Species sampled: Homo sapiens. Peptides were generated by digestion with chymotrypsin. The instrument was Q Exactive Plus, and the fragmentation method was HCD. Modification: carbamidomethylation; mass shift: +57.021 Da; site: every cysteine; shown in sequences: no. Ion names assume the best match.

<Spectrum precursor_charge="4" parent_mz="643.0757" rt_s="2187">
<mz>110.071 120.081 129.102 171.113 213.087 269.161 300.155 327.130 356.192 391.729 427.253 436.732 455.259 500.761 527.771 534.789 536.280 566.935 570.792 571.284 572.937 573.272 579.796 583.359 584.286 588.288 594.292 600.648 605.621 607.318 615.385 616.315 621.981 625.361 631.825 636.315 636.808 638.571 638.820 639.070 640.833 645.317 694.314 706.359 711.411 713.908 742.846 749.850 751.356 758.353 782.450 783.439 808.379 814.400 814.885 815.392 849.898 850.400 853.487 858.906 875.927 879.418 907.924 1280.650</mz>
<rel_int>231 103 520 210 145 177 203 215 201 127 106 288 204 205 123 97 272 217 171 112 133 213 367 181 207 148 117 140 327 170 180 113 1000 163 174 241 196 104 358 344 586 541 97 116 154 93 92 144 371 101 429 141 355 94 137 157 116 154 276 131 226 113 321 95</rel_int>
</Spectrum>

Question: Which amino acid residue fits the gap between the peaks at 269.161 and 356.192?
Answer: The observed gap, 87.031, agrees with the residue mass of serine (S), 87.032.

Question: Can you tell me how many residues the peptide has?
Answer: 23 amino acid residues.

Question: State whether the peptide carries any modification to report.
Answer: No modification to report.

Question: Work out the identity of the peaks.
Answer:
mz,ion
269.16,y2
356.19,y3
455.26,y4
583.36,y5
711.41,y6
782.45,y7
391.73,y7²⁺
853.49,y8
427.25,y8²⁺
534.79,y10²⁺
1280.65,y12
640.83,y12²⁺
706.36,y13²⁺
814.40,y22³⁺
129.10,b2²⁺
436.73,b7²⁺
500.76,b8²⁺
536.28,b9²⁺
579.80,b10²⁺
645.32,b11²⁺
751.36,b13²⁺
808.38,b14²⁺
858.91,b15²⁺
572.94,b15³⁺
631.83,y12-H2O²⁺
527.77,b9-NH3²⁺
570.79,b10-H2O²⁺
571.28,b10-NH3²⁺
636.32,b11-H2O²⁺
636.81,b11-NH3²⁺
742.85,b13-NH3²⁺
849.90,b15-H2O²⁺
638.57,precursor-H2O⁴⁺
638.82,precursor-NH3⁴⁺
213.09,int. PD
327.13,int. PDN
110.07,immonium H
573.27,b15³⁺ 13C
639.07,precursor-NH3⁴⁺ 13C
850.40,b15-H2O²⁺ 13C

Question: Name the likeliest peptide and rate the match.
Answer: KKERNTDQASMPDNTAAQKVSHL
How sure: confident, 99%
Other contenders: n/a

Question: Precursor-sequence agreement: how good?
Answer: The error is +0.9 ppm, given a calculated m/z of 643.0751.

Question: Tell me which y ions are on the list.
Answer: y2, y3, y4, y5, y6, y7, y8, y10, y12, y13 and y22.

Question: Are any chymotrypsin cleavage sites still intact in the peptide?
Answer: None were missed.

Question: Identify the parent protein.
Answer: Myosin-9 (MYH9, P35579), residues 355 to 377.